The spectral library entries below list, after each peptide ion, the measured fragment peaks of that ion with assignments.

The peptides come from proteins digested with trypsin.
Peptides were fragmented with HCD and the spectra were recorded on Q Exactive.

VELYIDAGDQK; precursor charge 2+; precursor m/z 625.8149
m/z 201.123 intensidad 70 a2
m/z 204.134 intensidad 10
m/z 215.138 intensidad 7 EL-CO internal
m/z 229.118 intensidad 100 b2
m/z 230.076 intensidad 2
m/z 243.133 intensidad 7 EL internal
m/z 249.159 intensidad 29 LY-CO internal
m/z 275.171 intensidad 12 y2
m/z 277.154 intensidad 18 LY internal
m/z 297.180 intensidad 2
m/z 301.114 intensidad 2 GDQ internal
m/z 303.169 intensidad 2
m/z 311.171 intensidad 2
m/z 329.184 intensidad 1
m/z 341.108 intensidad 7
m/z 342.202 intensidad 26 b3
m/z 347.159 intensidad 2
m/z 354.175 intensidad 2
m/z 358.160 intensidad 3
m/z 359.119 intensidad 5 DAGD internal
m/z 372.187 intensidad 4 y3-H2O
m/z 373.686 intensidad 2 y7++
m/z 388.186 intensidad 2 ELY-H2O internal
m/z 389.213 intensidad 21
m/z 390.234 intensidad 2 LYI internal
m/z 406.196 intensidad 6 ELY internal
m/z 412.144 intensidad 3
m/z 412.218 intensidad 2
m/z 416.177 intensidad 1
m/z 430.156 intensidad 6
m/z 455.221 intensidad 1 y8++
m/z 460.241 intensidad 2
m/z 472.204 intensidad 2
m/z 477.269 intensidad 4 a4
m/z 487.213 intensidad 4
m/z 504.240 intensidad 22
m/z 505.262 intensidad 4 b4
m/z 519.282 intensidad 1 ELYI internal
m/z 543.240 intensidad 6
m/z 598.245 intensidad 3
m/z 615.273 intensidad 7 y6-H2O
m/z 616.257 intensidad 3 y6-NH3
m/z 633.282 intensidad 53 y6
m/z 634.294 intensidad 3
m/z 635.268 intensidad 3
m/z 689.279 intensidad 2
m/z 706.302 intensidad 4
m/z 728.355 intensidad 2 y7-H2O
m/z 729.340 intensidad 3 y7-NH3
m/z 746.365 intensidad 73 y7
m/z 774.356 intensidad 2
m/z 819.382 intensidad 2
m/z 823.428 intensidad 12
m/z 859.379 intensidad 1
m/z 874.387 intensidad 2
m/z 891.416 intensidad 2 y8-H2O
m/z 892.403 intensidad 5 y8-NH3
m/z 909.427 intensidad 72 y8
m/z 922.494 intensidad 2
m/z 1004.507 intensidad 2 y9-H2O
m/z 1005.488 intensidad 2 y9-NH3
m/z 1022.511 intensidad 54 y9
m/z 1133.542 intensidad 4 y10-H2O
m/z 1151.552 intensidad 11 y10
P(correct): 0.99